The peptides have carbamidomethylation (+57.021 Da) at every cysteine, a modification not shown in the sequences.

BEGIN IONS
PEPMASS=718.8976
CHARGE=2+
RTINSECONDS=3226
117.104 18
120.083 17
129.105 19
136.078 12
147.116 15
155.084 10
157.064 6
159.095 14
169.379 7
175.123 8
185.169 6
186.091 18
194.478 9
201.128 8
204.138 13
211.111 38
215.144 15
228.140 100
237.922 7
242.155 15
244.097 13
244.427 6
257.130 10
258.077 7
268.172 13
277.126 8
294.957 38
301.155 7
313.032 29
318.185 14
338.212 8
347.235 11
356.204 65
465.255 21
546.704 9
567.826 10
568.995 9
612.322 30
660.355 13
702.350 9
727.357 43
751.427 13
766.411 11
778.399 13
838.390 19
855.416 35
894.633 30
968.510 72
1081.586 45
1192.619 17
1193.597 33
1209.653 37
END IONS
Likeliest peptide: VQKLLQDFFNGK
ID confidence: near certain, 99%
Alternatives: none
Modifications: none
Formula: C67H105N17O18
Theoretical neutral mass: 1435.7823 Da
Precursor error: -1.2 ppm
Bonds covered: 10 of 11
From protein: Heat shock 70 kDa protein 6 (HSPA6, P17066)
Position in protein: 348-359
Protein's organism: Homo sapiens
Measured neutral mass: 1435.781 Da
Labelled peaks:
120.083 → immonium F
129.105 → y1-H2O
147.116 → y1
204.138 → y2
211.111 → b2-NH3
228.140 → b2
301.155 → y3-NH3
318.185 → y3
465.255 → y4
612.322 → y5
727.357 → y6
838.390 → y7-NH3
855.416 → y7
968.510 → y8
1081.586 → y9

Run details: The analysed material came from Homo sapiens. Proteins were proteolysed with trypsin. Fragmentation by HCD.